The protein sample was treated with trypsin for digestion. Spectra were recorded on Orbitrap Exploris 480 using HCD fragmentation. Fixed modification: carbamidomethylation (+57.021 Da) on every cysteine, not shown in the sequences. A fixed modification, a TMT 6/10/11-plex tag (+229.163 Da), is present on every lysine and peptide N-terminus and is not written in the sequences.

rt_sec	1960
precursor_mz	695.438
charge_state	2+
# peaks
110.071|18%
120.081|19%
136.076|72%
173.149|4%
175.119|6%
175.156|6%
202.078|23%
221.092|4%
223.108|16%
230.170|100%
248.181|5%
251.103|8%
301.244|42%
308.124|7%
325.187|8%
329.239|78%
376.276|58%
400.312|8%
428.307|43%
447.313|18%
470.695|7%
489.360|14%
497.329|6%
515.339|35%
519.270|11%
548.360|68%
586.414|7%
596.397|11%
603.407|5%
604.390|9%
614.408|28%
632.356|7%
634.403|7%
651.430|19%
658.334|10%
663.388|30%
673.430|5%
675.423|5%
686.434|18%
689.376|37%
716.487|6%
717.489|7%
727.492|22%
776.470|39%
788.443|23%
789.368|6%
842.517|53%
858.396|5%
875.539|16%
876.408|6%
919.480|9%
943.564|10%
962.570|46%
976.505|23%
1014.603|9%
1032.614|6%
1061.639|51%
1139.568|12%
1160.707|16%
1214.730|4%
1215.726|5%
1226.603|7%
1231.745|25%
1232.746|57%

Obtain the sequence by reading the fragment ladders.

A precursor at m/z 695.438 with charge 2+ means a neutral mass of 1388.861 Da.

y ladder, read from the C-terminal end, beginning with water plus a proton (19.018):
y1 376.276: +357.258 = K(+229.16)
y2 447.313: +71.037 = A
y3 548.360: +101.047 = T
y4 663.388: +115.028 = D
y5 776.470: +113.082 = L/I
y6 875.539: +99.069 = V
y7 962.570: +87.031 = S
y8 1061.639: +99.069 = V
Between the last y ion and the whole peptide (MH+): 328.23 = V with the terminal +229.16

b ladder (N-terminus first), start = proton (1.007):
b1 329.239: +328.232 = V with the terminal +229.16
b2 428.307: +99.068 = V
b3 515.339: +87.032 = S
b4 614.408: +99.069 = V
b5 727.492: +113.084 = L/I
b6 842.517: +115.025 = D
b7 943.564: +101.047 = T
b8 1014.603: +71.039 = A
Subtracting water and the last b ion from MH+: 357.26 = K(+229.16)

Record: peptide VVSVLDTAK, matched; mass 1388.864 Da, calculated. Note that the steps do not separate L from I.

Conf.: 99%
Explained peaks: cleaved tag at 230.170 | a1 at 301.244 | b1 at 329.239 | y1 at 376.276 | a2 at 400.312 | b2 at 428.307 | y2 at 447.313 | b3-H2O at 497.329 | b3 at 515.339 | y3 at 548.360 | a4 at 586.414 | b4-H2O at 596.397 | b4 at 614.408 | y4 at 663.388 | prec-H2O^2 at 686.434 | b5 at 727.492 | y5 at 776.470 | b6 at 842.517 | y6 at 875.539 | b7 at 943.564 | y7 at 962.570 | b8 at 1014.603 | y8 at 1061.639